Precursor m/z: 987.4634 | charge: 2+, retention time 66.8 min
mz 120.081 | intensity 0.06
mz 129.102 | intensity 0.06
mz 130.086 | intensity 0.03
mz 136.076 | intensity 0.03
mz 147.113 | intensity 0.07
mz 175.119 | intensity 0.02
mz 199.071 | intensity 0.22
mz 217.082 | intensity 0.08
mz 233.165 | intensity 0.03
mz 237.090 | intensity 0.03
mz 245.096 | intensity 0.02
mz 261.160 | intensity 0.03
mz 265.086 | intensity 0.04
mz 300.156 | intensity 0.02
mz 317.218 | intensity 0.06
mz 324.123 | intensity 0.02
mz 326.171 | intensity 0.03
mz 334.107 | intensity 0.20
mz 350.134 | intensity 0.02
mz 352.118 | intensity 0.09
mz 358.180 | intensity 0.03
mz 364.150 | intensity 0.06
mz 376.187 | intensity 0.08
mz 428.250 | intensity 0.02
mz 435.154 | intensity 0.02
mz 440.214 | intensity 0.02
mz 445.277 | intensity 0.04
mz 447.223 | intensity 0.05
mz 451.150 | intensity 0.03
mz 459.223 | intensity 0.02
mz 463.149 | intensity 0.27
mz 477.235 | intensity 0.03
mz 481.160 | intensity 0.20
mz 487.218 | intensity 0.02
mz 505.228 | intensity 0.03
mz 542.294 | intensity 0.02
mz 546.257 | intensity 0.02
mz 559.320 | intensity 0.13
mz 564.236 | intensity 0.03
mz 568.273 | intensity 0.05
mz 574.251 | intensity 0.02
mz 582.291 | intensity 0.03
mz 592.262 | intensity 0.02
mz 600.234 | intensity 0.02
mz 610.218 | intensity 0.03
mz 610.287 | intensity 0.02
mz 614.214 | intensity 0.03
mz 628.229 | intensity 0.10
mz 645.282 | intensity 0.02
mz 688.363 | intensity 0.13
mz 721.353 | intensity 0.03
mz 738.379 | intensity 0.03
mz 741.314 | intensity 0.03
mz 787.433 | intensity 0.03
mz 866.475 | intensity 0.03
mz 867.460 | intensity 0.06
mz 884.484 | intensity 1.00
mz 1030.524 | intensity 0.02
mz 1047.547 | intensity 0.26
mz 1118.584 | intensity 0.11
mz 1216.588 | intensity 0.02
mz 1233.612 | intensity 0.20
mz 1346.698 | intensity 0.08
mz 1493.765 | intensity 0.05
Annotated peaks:
147.113,y_1+
317.218,y_3+
445.277,y_4+
559.320,y_5+
688.363,y_6+
787.433,y_7+
884.484,y_8+
1047.547,y_9+
1118.584,y_10+
1233.612,y_11+
1346.698,y_12+
1493.765,y_13+
265.086,b_2+
352.118,b_3+
481.160,b_4+
628.229,b_5+
741.314,b_6+
129.102,y_1-H2O+
130.086,y_1-NH3+
428.250,y_4-NH3+
542.294,y_5-NH3+
866.475,y_8-H2O+
867.460,y_8-NH3+
1030.524,y_9-NH3+
1216.588,y_11-NH3+
738.379,y_13-H2O++
334.107,b_3-H2O+
463.149,b_4-H2O+
610.218,b_5-H2O+
237.090,a_2+
324.123,a_3+
600.234,a_5+
199.071,internal SE-H2O
217.082,internal SE
233.165,internal FL-CO
261.160,internal FL
300.156,internal LDA
326.171,internal PVE
350.134,internal DAY
364.150,internal SEF
376.187,internal FLD
440.214,internal PVEN
447.223,internal FLDA
477.235,internal LSEF
505.228,internal EFLD
568.273,internal PVENQ
120.081,imm. F
136.076,imm. Y
Rank 1: C(triox)LSEFLDAYPVENQGLK (fairly confident)
PTMs: trioxidation on C1; Theoretical neutral mass: 1972.9088 Da; Precursor error: +1.7 ppm; Matched intensity: 92%; Bonds covered: 14 of 16; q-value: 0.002; Organism: Mus musculus; Measured neutral mass: 1972.912 Da

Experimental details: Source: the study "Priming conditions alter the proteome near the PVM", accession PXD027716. The specimen is from Mus musculus. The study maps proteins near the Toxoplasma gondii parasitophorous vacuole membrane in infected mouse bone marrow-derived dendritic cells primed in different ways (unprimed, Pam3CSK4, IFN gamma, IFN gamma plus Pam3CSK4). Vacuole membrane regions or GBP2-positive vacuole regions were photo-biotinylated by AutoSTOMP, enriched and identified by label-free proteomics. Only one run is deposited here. Conditions of this sample: strain: T. gondii ME49 expressing GFP and luciferase; material: bone marrow-derived dendritic cells; treatment: Toxoplasma gondii infection; time: 2 h post-infection. The protein sample was treated with trypsin for digestion. MS2 spectra: HCD, acquired on Q Exactive HF.